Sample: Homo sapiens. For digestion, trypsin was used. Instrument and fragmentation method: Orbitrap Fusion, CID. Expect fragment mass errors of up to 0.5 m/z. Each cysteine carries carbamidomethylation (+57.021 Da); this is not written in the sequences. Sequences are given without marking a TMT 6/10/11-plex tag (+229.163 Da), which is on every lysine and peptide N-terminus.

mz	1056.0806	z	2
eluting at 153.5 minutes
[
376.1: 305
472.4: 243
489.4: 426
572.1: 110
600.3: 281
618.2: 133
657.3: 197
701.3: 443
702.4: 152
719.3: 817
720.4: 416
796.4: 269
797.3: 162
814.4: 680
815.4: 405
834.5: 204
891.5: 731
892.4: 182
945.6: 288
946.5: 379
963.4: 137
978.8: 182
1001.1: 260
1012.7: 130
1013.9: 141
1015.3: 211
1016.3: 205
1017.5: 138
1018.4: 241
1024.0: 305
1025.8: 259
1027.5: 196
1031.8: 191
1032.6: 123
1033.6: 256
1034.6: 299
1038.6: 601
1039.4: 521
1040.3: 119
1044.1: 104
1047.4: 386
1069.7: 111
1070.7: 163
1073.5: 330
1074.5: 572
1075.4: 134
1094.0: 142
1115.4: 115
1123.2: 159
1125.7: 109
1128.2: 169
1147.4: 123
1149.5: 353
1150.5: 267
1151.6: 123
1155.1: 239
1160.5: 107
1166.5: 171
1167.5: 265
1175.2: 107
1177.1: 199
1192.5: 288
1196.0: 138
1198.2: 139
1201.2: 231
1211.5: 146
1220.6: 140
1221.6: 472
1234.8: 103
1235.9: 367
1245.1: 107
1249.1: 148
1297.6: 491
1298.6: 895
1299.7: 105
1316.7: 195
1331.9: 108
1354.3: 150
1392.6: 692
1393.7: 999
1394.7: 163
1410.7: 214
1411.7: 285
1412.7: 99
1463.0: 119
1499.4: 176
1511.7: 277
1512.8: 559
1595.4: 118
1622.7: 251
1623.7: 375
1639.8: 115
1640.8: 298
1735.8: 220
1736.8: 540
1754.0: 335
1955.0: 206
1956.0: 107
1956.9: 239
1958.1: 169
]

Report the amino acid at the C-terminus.
It is lysine (K).

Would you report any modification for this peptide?
No reportable modification.

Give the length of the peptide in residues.
14 amino acid residues.

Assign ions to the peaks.
1393.7 y_10-NH3; 719.3 y_4; 891.5 y_6; 1392.6 b_10; 814.4 b_5; 1038.6 y_7; 1297.6 y_9; 701.3 b_4; 489.4 y_2; 720.4 y_4 iso1; 815.4 b_5 iso1; 1047.4 parent-H2O++; 1149.5 y_8-NH3; 1073.5 b_7; 376.1 y_1; 945.6 b_6; 600.3 b_3; 1511.7 y_11; 796.4 b_5-H2O; 1150.5 y_8-NH3 iso1; 1622.7 b_12; 472.4 b_2 or y_2-NH3; 1735.8 b_13; 1410.7 y_10; 834.5 y_5; 892.4 y_6 iso1; 1166.5 y_8; 1394.7 y_10-NH3 iso1; 797.3 b_5-H2O iso1; 1220.6 b_8; 618.2 y_3; 1639.8 y_12

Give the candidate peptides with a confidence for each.
EIQTLMQFGDTEIK
Probability correct: 0.99
Alternatives: none